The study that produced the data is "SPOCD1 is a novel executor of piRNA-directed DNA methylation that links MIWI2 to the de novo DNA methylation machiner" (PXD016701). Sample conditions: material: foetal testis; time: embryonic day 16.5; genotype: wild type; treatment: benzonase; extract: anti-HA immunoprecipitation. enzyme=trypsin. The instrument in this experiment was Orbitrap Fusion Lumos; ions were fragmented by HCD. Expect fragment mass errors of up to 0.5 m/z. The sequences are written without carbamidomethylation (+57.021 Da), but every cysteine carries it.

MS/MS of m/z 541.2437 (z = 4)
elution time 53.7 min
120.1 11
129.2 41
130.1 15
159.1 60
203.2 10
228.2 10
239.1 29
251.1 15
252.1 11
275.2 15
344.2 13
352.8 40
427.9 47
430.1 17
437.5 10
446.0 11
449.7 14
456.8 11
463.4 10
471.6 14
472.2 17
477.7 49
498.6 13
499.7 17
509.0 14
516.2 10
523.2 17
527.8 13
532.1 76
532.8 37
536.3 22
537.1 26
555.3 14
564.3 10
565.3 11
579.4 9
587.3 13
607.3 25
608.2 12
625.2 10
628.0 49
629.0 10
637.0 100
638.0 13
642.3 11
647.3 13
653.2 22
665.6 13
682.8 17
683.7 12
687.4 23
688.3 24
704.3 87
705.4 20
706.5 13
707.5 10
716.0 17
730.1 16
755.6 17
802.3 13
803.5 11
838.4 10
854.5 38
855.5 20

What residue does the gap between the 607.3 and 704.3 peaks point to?
Peak-to-peak difference 97.0; matches proline (P), residue mass 97.1.

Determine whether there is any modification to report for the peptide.
None to report.

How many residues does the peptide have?
Residues: 18.

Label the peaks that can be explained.
275.2 (y2+), 607.3 (y5+), 704.3 (y6+), 352.8 (y6++), 239.1 (b2+), 579.4 (b10++), 637.0 (b11++), 730.1 (b12++), 129.2 (y1-H2O+), 628.0 (b11-H2O++), 120.1 (F immonium), 159.1 (W immonium), 608.2 (y5+ isotope), 705.4 (y6+ isotope)

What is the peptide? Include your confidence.
THTGERPFACDWPGCDKK
How sure: 0.99

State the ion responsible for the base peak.
The ion observed at m/z 637.0 is b11++. It represents the first 11 residues (THTGERPFACD), charge 2+.

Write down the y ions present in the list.
y2, y5 and y6.